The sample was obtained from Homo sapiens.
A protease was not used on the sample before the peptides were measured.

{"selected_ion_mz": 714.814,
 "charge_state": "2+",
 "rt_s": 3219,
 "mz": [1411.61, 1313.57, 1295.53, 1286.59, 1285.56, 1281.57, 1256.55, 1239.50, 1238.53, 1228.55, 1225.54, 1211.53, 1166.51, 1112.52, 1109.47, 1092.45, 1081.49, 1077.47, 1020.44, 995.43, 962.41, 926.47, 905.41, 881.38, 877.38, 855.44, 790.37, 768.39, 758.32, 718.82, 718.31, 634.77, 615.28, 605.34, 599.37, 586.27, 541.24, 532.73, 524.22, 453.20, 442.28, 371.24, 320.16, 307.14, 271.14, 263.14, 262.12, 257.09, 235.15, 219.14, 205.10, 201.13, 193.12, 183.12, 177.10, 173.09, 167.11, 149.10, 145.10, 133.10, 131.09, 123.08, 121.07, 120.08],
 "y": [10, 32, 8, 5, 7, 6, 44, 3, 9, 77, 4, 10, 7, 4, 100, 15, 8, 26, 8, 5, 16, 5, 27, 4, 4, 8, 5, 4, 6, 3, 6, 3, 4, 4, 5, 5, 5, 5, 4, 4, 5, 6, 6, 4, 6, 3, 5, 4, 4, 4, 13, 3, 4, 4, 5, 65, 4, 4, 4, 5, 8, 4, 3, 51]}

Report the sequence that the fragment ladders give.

Converting the precursor at m/z 714.814 (2+) to neutral mass gives 1427.613 Da.

In the y series, reading runs from the C-terminus and begins at water plus a proton (19.018):
y2 173.09: +154.07 = a gap that fits G + P (order open)
y3 320.16: +147.07 = F
y? 905.41: +585.25 = residues left unassigned
y? 1020.44: +115.03 = D
y? 1077.47: +57.03 = G
y? 1281.57: +204.10 = a gap that fits F + G (order open)
MH+ exceeds the last y ion by 147.05, corresponding to F

We read the b series from the N-terminus, starting from a proton (1.007):
b2 205.10: +204.09 = a gap that fits F + G (order open)
b? 524.22: +319.12 = residues left unassigned
b? 881.38: +357.16 = residues left unassigned
b? 995.43: +114.05 = a gap consistent with N, or G + G
b? 1109.47: +114.04 = N
b? 1256.55: +147.08 = F
b? 1313.57: +57.02 = G
Last b ion to whole peptide (MH+, less water): 97.04 = P

Between the cleavages of b 205.10 and y 1281.57, by the precursor mass: 57.04 = G
Between the cleavages of b 205.10 and y 1077.47, by the precursor mass: 147.06 = F

Partial sequence: FGFGD[357.16][114.05]NFGP.

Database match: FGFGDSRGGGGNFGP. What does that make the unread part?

The gap of 357.16 is SRGG, calculated 357.176.
The gap of 114.05 is GG, calculated 114.043.
The whole peptide comes to 1427.622 Da, against 1427.613 measured.

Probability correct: 0.99
Peak labels: y2 +GP = 173.09 | y3 +F = 320.16 | y10 = 905.41 | y11 +D = 1020.44 | y12 +G = 1077.47 | y14 +GF = 1281.57 | b2 +FG = 205.10 | b5 +FGD = 524.22 | b9 = 881.38 | b11 +GG = 995.43 | b12 +N = 1109.47 | b13 +F = 1256.55 | b14 +G = 1313.57 | b12-NH3 = 1092.45 | b13-H2O = 1238.53 | b13-NH3 = 1239.50 | a2 = 177.10 | a12 = 1081.49 | a13 = 1228.55 | NF internal = 262.12